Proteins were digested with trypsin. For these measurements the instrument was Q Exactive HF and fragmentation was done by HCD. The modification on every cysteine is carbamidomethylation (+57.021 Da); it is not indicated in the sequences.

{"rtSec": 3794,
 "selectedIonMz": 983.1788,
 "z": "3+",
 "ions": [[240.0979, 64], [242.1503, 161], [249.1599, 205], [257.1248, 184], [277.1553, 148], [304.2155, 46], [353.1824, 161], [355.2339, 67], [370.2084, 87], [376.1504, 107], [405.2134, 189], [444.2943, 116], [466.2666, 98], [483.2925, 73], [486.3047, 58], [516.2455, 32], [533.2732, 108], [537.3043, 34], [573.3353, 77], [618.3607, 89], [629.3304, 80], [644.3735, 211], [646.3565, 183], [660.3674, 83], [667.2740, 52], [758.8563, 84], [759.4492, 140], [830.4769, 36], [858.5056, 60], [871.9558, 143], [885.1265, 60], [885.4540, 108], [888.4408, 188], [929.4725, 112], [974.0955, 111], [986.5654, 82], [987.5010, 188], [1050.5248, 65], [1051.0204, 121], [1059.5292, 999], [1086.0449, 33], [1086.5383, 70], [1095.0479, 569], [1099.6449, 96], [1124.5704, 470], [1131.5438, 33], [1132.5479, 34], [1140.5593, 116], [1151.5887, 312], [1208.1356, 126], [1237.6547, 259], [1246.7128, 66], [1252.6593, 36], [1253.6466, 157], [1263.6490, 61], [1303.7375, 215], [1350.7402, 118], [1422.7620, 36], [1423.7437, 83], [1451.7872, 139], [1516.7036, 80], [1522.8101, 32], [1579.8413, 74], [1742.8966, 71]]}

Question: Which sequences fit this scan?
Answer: {"YLQQLLAPYDYQTLLHVEDAEVGIR": "99%"}

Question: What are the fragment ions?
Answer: y4 444.29, y5 +E 573.34, y6 +A 644.37, y8 +ED 888.44, y10 +HV 1124.57, y11 +L 1237.65, y12 +L 1350.74, y13 +T 1451.79, y14 +Q 1579.84, y15 +Y 1742.90, y15++ 871.96, y16++ +D 929.47, y18++ +PY 1059.53, y20++ +LA 1151.59, y21++ +L 1208.14, b2 +YL 277.16, b3 +Q 405.21, b4 +Q 533.27, b5 +L 646.36, b7 +LA 830.48, y18-H2O++ 1050.52, y18-NH3++ 1051.02, y22-NH3++ 1263.65, b4-NH3 516.25, b5-NH3 629.33, a2 249.16, a5 618.36, int LQ 242.15, int QQ 257.12, int QLL 355.23, int LQQ 370.21, int PYD 376.15, int LQQL 483.29, int PYDYQ 667.27

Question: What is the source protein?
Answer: Slr0458 protein (slr0458, P74697), residues 147 to 171.

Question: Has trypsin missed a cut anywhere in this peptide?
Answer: It has none.

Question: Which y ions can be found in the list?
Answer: y4, y5, y6, y8, y10, y11, y12, y13, y14, y15, y16, y18, y20 and y21.

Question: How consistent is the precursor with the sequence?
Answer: The calculated m/z comes out at 983.1782, for an error of +0.6 ppm.